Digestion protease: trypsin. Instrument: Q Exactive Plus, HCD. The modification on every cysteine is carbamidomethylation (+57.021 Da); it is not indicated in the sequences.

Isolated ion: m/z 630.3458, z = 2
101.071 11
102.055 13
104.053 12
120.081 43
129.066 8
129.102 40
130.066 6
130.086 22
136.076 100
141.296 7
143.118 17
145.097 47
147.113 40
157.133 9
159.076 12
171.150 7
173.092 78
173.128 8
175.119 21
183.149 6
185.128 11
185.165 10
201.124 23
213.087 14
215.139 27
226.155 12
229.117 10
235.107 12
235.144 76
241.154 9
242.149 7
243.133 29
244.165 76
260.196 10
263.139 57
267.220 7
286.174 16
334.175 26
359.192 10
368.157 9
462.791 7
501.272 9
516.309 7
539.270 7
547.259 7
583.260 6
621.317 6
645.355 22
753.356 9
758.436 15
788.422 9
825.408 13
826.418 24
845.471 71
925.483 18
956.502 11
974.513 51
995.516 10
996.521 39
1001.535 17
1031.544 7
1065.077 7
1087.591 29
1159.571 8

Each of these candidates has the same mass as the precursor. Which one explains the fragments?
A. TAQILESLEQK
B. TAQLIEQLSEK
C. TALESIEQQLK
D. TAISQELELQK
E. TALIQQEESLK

It's C: TALESIEQQLK.

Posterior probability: 99%
Labelled peaks:
Imm-Q: 101.071
Imm-E: 102.055
y1-H2O: 129.102
y1-NH3: 130.086
a2: 145.097
y1: 147.113
b2: 173.092
y2: 260.196
b3: 286.174
y4: 516.309
y5: 645.355
y6: 758.436
y7: 845.471
y8-H2O: 956.502
y8: 974.513
y9: 1087.591